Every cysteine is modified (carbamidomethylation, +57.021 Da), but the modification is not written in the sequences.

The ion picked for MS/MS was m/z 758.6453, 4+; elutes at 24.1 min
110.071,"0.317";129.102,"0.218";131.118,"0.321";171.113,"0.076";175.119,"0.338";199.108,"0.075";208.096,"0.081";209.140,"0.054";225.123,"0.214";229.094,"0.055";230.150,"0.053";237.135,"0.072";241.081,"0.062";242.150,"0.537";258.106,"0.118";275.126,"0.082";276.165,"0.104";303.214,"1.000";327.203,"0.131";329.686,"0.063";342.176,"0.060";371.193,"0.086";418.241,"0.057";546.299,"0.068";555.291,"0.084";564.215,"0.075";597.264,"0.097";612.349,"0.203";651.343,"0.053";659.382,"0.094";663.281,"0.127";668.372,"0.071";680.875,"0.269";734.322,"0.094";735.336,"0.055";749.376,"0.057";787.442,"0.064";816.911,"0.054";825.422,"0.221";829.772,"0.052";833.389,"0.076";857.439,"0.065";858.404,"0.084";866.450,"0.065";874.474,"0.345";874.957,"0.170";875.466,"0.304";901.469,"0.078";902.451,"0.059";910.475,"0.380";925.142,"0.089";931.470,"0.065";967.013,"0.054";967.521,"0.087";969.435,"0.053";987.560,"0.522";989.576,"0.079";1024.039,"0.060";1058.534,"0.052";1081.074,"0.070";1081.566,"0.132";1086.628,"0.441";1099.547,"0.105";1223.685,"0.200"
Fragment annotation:
mz,ion
303.214,y2
242.150,b2
987.560,y8
1086.628,y9
910.475,y16 2+
874.474,y7
175.119,y1
110.071,imm H
875.466,y15 2+ isotope
680.875,y11 2+
825.422,y14 2+
225.123,b2-NH3
612.349,y10 2+
1223.685,y10
874.957,y15 2+
327.203,internal-PTK
258.106,internal-QE
1099.547,b10
659.382,y5
967.521,y17 2+ isotope
371.193,b3
555.291,internal-PTKNN
275.126,internal-HH
901.469,y16-H2O 2+
171.113,internal-AV
199.108,internal-PT
237.135,internal-HV
668.372,internal-PTKNNI
546.299,y4
866.450,y15-NH3 2+
787.442,y6
1024.039,y18 2+
342.176,internal-NNI
418.241,y3
229.094,internal-NN
209.140,internal-HV-CO
816.911,y14-NH3 2+
967.013,y17 2+
230.150,internal-TK
829.772,y22 3+
Candidate sequences:
1. IQESSPTKNNIAVSSDHHVISQLQDKR | almost certain
Mods: none
Monoisotopic mass: 3030.5483 Da
Backbone bonds with an ion: 19 of 26
Neutral mass: 3030.552 Da

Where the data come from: Recorded for this sample: run type: standard. Fragmentation technique: HCD. These are synthetic peptides, not a digest.